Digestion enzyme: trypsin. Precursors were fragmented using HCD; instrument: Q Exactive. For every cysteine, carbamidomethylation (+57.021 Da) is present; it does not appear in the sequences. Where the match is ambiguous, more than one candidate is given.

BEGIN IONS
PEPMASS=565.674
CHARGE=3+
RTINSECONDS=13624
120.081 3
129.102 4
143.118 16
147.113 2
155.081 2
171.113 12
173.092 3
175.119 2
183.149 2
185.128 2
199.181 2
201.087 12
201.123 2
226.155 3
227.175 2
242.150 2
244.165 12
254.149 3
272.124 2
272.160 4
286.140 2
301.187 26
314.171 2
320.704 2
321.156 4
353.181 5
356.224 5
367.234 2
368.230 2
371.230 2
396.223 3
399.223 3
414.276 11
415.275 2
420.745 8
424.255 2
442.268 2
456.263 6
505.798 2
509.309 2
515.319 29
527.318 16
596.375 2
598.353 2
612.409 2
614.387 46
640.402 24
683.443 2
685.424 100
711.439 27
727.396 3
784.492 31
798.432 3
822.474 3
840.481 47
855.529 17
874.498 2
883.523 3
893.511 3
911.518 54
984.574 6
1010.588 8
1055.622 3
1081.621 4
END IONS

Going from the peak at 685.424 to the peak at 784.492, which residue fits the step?
Measured gap 99.068 versus residue mass 99.068: a match to valine (V).

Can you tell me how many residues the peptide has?
Peptide length = 17 residues.

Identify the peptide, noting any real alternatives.
KGIDILAEAVAVTLGPK
Confidence: 99%

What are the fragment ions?
y1 (147.113) | y2 (244.165) | y3 (301.187) | y5 (515.319) | y6 (614.387) | y7 (685.424) | y8 (784.492) | y9 (855.529) | y10 (984.574) | b5 (527.318) | b6 (640.402) | b6++ (320.704) | b7 (711.439) | b7++ (356.224) | b8 (840.481) | b8++ (420.745) | b9 (911.518) | b9++ (456.263) | b10 (1010.588) | b10++ (505.798) | b11 (1081.621) | y1-H2O (129.102) | y2-H2O (226.155) | y6-H2O (596.375) | b4-H2O (396.223) | b5-H2O (509.309) | b8-H2O (822.474) | b9-H2O (893.511) | a6 (612.409) | a7 (683.443) | a9 (883.523) | internal GI-CO (143.118) | internal GP (155.081) | internal GI (171.113) | internal AE-CO (173.092) | internal LA (185.128) | internal IL-CO (199.181) | internal AE (201.087) | internal VT (201.123) | internal IL (227.175) | internal AVA (242.150) | internal AVT-H2O (254.149) | internal AEA (272.124) | internal AVT (272.160) | internal GID (286.140) | internal LAE (314.171) | internal VAVT (371.230) | internal GIDI (399.223)

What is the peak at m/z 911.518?
Identity of m/z 911.518: b9 - the first 9 residues (KGIDILAEA), charge 1+.

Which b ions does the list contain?
b5, b6, b7, b8, b9, b10 and b11.